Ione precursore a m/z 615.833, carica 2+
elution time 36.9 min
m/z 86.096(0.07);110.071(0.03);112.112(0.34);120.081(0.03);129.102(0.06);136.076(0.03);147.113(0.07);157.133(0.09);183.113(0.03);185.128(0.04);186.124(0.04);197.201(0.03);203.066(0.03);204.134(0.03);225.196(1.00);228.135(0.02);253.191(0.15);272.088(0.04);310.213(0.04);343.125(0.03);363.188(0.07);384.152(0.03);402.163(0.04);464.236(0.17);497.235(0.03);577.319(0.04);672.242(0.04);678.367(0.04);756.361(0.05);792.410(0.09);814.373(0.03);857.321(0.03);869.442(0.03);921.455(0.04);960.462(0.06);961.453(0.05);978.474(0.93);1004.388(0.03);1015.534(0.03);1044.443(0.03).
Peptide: (+26.02)-LIGENTITSEK
Conf.: low
Close rivals: none found
Peak assignments: 86.096 (Imm-L/I), 112.112 (a1), 129.102 (y1-H2O), 147.113 (y1), 225.196 (a2), 253.191 (b2), 310.213 (b3), 363.188 (y3), 402.163 (int GENT), 464.236 (y4), 577.319 (y5), 678.367 (y6), 792.410 (y7), 921.455 (y8), 960.462 (y9-H2O), 961.453 (y9-NH3), 978.474 (y9)

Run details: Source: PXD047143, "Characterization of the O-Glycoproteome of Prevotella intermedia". The biological source of the sample is Prevotella intermedia ATCC 25611 = DSM 20706. Experimental condition: strain: ATCC 25611. The digestion used trypsin. The peptides were measured on Orbitrap Fusion Lumos.